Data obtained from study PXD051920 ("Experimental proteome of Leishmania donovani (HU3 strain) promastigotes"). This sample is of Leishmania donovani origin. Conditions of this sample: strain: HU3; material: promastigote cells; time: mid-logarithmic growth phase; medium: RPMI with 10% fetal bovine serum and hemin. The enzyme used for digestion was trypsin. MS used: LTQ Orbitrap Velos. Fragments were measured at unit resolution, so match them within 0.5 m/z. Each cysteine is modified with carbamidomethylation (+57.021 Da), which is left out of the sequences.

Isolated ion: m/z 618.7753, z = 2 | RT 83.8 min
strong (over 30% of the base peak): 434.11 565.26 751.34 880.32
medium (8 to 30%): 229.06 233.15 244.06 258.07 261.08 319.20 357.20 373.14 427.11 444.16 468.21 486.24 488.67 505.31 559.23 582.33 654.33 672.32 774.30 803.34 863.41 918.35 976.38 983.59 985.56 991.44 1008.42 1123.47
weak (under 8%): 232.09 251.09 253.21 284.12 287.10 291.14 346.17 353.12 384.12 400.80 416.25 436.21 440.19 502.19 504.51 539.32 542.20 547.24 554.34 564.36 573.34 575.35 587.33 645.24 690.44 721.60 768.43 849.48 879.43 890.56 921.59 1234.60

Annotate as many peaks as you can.
- y(2) +GR, 232.09
- y(3) +S, 319.20
- y(4) +D, 434.11
- y(5) +M, 565.26
- y(6) +W, 751.34
- y(7) +E, 880.32
- y(8) +Q, 1008.42
- y(9) +D, 1123.47
- b(2) +ID, 229.06
- b(3) +Q, 357.20
- b(4) +E, 486.24
- b(5) +W, 672.32
- b(6) +M, 803.34
- b(7) +D, 918.35
- y(4)-H2O, 416.25
- y(5)-H2O, 547.24
- y(7)-NH3, 863.41
- y(8)-NH3, 991.44
- b(4)-H2O, 468.21
- b(5)-H2O, 654.33

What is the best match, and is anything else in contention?
* IDQEWMDSGR 0.99